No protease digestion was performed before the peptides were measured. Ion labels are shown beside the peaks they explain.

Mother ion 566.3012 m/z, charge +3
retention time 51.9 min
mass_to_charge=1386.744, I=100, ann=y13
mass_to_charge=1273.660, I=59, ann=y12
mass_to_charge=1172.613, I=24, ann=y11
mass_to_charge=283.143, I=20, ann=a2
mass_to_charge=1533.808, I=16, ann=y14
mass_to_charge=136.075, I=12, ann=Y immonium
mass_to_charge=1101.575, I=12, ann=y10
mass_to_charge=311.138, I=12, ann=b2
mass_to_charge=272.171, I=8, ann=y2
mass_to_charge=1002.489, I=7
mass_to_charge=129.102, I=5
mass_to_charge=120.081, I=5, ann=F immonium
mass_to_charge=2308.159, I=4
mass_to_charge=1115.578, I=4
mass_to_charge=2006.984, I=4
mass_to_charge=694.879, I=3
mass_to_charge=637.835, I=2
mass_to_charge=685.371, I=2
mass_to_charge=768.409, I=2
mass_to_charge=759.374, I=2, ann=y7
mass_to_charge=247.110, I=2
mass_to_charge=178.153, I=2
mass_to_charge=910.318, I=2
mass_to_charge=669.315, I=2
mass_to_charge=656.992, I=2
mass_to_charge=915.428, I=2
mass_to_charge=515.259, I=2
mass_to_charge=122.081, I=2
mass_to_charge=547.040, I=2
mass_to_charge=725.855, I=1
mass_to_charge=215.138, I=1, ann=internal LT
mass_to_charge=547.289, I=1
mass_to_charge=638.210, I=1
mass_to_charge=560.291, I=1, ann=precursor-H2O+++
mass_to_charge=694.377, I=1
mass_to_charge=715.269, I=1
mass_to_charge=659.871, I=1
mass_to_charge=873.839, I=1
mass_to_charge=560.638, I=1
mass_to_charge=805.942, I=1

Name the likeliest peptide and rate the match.
YFLTAVSRPGFGEPR - 99%

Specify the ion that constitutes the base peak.
The signal at m/z 1386.744 corresponds to y13, namely the last 13 residues (LTAVSRPGFGEPR), charge 1+.